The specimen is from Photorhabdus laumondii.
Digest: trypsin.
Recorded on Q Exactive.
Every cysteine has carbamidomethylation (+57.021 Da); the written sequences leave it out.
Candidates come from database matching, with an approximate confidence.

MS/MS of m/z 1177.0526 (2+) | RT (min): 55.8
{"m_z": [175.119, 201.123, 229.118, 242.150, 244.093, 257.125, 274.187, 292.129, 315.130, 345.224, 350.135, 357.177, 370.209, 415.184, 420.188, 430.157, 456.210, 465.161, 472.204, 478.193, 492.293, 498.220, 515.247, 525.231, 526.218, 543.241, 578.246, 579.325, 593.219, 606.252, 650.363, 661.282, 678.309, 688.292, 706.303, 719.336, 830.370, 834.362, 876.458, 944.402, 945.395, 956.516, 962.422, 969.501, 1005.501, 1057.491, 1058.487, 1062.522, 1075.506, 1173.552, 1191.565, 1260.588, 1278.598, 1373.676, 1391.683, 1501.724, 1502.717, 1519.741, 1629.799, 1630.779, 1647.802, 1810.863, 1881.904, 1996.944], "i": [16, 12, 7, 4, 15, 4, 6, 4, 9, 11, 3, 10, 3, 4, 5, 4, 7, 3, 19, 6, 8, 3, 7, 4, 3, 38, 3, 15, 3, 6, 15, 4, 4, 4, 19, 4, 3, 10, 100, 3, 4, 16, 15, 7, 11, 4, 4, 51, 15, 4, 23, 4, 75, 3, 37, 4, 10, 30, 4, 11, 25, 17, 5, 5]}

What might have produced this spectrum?
  DIQDAYQQLSEGEPEASFAVR	99%

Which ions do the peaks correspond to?
876.458  y8
1278.598  y12
1062.522  y10
543.241  b5
1391.683  y13
1519.741  y14
1647.802  y15
1191.565  y11
706.303  b6
472.204  b4
1810.863  y16
175.119  y1
1075.506  b9
244.093  internal QD
579.325  y5
962.422  b8
650.363  y6
201.123  a2
1005.501  y9
1630.779  y15-NH3
345.224  y3
834.362  b7
357.177  b3
1502.717  y14-NH3
315.130  internal QDA
492.293  y4
515.247  a5
229.118  b2
274.187  y2
478.193  internal QDAY
1996.944  y18
420.188  internal YQQ
1881.904  y17
1058.487  b9-NH3
292.129  internal YQ
678.309  a6
257.125  internal QQ
1260.588  y12-H2O
1501.724  y14-H2O
945.395  b8-NH3
242.150  internal IQ
1057.491  b9-H2O
1173.552  y11-H2O
525.231  b5-H2O
1629.799  y15-H2O
688.292  b6-H2O
350.135  internal DAY
526.218  b5-NH3
1373.676  y13-H2O
370.209  internal QQL